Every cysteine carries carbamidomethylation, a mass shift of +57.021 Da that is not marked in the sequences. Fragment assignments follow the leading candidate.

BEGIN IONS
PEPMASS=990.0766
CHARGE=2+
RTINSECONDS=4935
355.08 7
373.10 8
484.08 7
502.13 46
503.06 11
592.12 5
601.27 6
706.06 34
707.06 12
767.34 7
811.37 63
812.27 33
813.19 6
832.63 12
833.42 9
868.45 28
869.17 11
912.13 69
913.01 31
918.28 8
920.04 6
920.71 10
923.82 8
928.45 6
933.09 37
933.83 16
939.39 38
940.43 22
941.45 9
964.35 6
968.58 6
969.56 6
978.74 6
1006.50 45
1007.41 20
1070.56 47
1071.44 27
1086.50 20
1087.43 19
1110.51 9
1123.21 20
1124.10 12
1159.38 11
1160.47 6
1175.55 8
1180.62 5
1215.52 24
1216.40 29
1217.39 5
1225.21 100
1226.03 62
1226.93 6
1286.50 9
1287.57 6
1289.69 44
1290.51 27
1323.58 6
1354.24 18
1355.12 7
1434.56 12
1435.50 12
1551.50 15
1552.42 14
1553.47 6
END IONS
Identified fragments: 373.10 = y3 | 601.27 = y5 | 1110.51 = y10 | 978.74 = y9-NH3
Leading candidate: KEVALDNVDPAILDLIIK (confidence 60%); else GVNRGHAVPAGPGRKPRPR (confidence 5%)

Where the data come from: Enzyme used for proteolysis: trypsin. Fragmentation by CID. Fragment masses are of low resolution, good to about 0.5 m/z.